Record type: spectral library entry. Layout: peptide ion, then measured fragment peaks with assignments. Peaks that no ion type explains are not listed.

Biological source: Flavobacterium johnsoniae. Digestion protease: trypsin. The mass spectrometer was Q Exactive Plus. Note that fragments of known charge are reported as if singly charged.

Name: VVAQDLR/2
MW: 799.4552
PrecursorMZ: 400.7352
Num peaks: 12
72.0814 999 V immonium
84.0449 22 Q-NH3 immonium
86.0970 156 L/I immonium
101.0714 36 Q immonium
171.1489 653 a2
175.1187 75 y1
199.1439 173 b2
288.2021 334 y2
315.1289 40 internal AQD
531.2852 68 y4
602.3256 878 y5
701.3929 181 y6
Assignment confidence: 0.98

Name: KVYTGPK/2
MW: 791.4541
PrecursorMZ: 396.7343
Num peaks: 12
70.0658 187 P immonium
72.0815 106 V immonium
84.0813 999 K-NH3 immonium
129.1023 603 y1-H2O
130.0866 65 y1-NH3
136.0754 82 Y immonium
147.1120 57 y1
244.1652 116 y2
301.1875 104 y3
402.2328 61 y4
565.2996 401 y5
664.3647 510 y6
Assignment confidence: 0.99

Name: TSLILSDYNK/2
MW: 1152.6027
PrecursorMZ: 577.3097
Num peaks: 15
84.0813 164 K-NH3 immonium
86.0968 999 L/I immonium
129.1023 258 y1-H2O
136.0755 196 Y immonium
147.1128 123 y1
161.0923 180 a2
189.0869 137 b2
261.1582 350 y2
284.1602 349 b3-H2O
302.1701 150 b3
424.2176 183 y3
626.2744 206 y5
739.3570 569 y6
852.4426 298 y7
965.5172 164 y8
Assignment confidence: 0.99